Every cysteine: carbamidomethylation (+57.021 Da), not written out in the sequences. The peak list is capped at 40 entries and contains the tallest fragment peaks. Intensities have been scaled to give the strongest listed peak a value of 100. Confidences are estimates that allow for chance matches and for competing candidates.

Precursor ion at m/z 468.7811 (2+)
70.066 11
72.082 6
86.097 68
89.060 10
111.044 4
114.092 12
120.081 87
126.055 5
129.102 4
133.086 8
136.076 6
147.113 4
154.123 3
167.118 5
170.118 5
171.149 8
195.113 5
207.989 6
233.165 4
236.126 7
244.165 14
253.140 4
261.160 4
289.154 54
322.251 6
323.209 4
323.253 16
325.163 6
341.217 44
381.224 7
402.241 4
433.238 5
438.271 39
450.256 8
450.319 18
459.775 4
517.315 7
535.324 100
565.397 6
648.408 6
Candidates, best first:
#1 (fo)-IFLPPPPK (90%)
PTMs: formylation on the N-terminus | Elemental formula: C48H73N9O10 | Intensity explained: 75% | Bond coverage: 6 of 7 | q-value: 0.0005
Identified fragments:
m/z 147.113: y1
m/z 244.165: y2
m/z 341.217: y3
m/z 438.271: y4
m/z 535.324: y5
m/z 648.408: y6
m/z 289.154: b2
m/z 402.241: b3
m/z 129.102: y1-H2O
m/z 323.209: y3-H2O
m/z 114.092: a1
m/z 261.160: a2
m/z 459.775: precursor-H2O++
m/z 167.118: int. PP-CO
m/z 195.113: int. PP
m/z 70.066: immonium P
m/z 86.097: immonium L/I
m/z 120.081: immonium F

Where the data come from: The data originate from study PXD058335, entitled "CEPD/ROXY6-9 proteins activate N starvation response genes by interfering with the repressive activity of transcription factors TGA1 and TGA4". This sample is of Arabidopsis thaliana origin. Proximity labeling (TurboID) was used to identify proteins near the glutaredoxin-like protein ROXY9/CEPD in Arabidopsis roots, to understand how CEPDs activate nitrogen starvation response genes through TGA1/TGA4 transcription factors. Roots from UBQ10:HA2-TurboID-ROXY9 lines (cepd quadruple mutant background) and a UBQ10:HA2-TurboID control line, grown under full-nutrition or full-to-low nitrogen transfer regimes, were biotin-labeled in 4 independent experiments. The protease used was trypsin. The data come from Q Exactive HF. Fragments with a clear isotope pattern were recalculated as singly charged ions.